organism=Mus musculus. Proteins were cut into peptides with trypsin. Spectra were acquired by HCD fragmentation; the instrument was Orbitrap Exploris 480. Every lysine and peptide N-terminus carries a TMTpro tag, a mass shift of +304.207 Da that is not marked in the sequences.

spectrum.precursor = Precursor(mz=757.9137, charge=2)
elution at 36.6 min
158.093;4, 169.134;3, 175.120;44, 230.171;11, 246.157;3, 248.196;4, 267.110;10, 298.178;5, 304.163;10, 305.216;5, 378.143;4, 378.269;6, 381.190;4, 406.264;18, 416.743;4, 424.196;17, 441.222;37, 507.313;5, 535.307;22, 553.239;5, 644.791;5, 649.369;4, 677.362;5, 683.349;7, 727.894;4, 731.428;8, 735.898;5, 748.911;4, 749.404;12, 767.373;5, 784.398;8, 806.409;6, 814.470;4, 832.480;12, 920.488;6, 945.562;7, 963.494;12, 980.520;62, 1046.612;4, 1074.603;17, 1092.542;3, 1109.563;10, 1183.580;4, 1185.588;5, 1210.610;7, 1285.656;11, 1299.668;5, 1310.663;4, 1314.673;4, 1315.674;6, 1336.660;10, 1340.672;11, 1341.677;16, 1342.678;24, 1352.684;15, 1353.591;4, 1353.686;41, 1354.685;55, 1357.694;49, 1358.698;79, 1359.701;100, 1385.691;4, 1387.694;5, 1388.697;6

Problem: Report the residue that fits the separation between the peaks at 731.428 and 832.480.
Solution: Subtraction gives 101.052, which matches the residue mass of threonine (T) (101.048).

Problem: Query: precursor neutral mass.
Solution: 1513.813 Da, the result of (m/z minus 1.00728) times 2.

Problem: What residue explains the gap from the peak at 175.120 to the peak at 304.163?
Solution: A residue mass of 129.043, that of glutamate (E), matches the observed gap of 129.043.

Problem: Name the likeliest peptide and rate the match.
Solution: TEPVTLEHER [0.99]

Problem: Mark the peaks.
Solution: 158.093 -> y1-NH3; 175.120 -> y1; 298.178 -> int. PVT; 304.163 -> y2; 305.216 -> intact tag; 378.269 -> a1; 406.264 -> b1; 424.196 -> y3-NH3; 441.222 -> y3; 507.313 -> a2; 535.307 -> b2; 553.239 -> y4-NH3; 677.362 -> int. PVTLEH; 683.349 -> y5; 731.428 -> b4; 748.911 -> precursor-H2O 2+; 749.404 -> precursor-NH3 2+; 767.373 -> y6-NH3; 784.398 -> y6; 814.470 -> b5-H2O; 832.480 -> b5; 945.562 -> b6; 963.494 -> y8-NH3; 980.520 -> y8; 1046.612 -> a7; 1074.603 -> b7; 1092.542 -> y9-NH3; 1109.563 -> y9

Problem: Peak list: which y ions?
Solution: y1, y2, y3, y5, y6, y8 and y9.